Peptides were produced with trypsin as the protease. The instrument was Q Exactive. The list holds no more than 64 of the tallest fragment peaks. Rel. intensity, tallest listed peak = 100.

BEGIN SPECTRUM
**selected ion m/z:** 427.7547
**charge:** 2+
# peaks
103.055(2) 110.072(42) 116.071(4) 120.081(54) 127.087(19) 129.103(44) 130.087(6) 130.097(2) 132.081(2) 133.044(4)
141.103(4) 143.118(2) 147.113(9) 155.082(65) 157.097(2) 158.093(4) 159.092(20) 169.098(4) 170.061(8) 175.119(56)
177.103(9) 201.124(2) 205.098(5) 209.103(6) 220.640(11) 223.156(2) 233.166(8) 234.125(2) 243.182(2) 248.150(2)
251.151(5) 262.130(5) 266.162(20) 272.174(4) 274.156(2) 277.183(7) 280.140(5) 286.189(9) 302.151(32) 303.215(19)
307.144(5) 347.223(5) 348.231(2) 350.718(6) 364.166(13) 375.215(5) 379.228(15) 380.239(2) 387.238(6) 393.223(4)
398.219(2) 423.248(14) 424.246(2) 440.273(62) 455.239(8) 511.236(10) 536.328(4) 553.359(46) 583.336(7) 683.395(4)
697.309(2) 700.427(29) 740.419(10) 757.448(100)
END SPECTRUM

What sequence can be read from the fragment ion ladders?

In neutral form, the 2+ precursor at m/z 427.7547 has a mass of 853.495 Da.

y series (read from the C-terminus; start 19.018, water plus a proton):
y1 175.119: +156.101 = R
y2 303.215: +128.096 = K
y3 440.273: +137.058 = H
y4 553.359: +113.086 = L/I
y5 700.427: +147.068 = F
y6 757.448: +57.021 = G
Subtracting the last y ion from MH+: 97.05 = P

b series | from N-terminus | start H+ (1.007):
b2 155.082: +154.075 = a gap that fits G + P (order open)
b3 302.151: +147.069 = F

The peptide assignment is PGFIHKR, for which the calculated mass is 853.492 Da. Note that the steps do not separate L from I.

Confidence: 99%
Peak assignments: 175.119 -> y1, 303.215 -> y2, 440.273 -> y3, 553.359 -> y4, 277.183 -> y4^2+, 700.427 -> y5, 350.718 -> y5^2+, 757.448 -> y6, 379.228 -> y6^2+, 155.082 -> b2, 302.151 -> b3, 158.093 -> y1-17, 286.189 -> y2-17, 423.248 -> y3-17, 536.328 -> y4-17, 683.395 -> y5-17, 740.419 -> y6-17, 127.087 -> a2, 274.156 -> a3, 177.103 -> GF-28 internal, 205.098 -> GF internal, 223.156 -> IH-28 internal, 251.151 -> IH internal, 266.162 -> HK internal, 398.219 -> FIH internal, 455.239 -> GFIH internal, 110.072 -> immonium H, 120.081 -> immonium F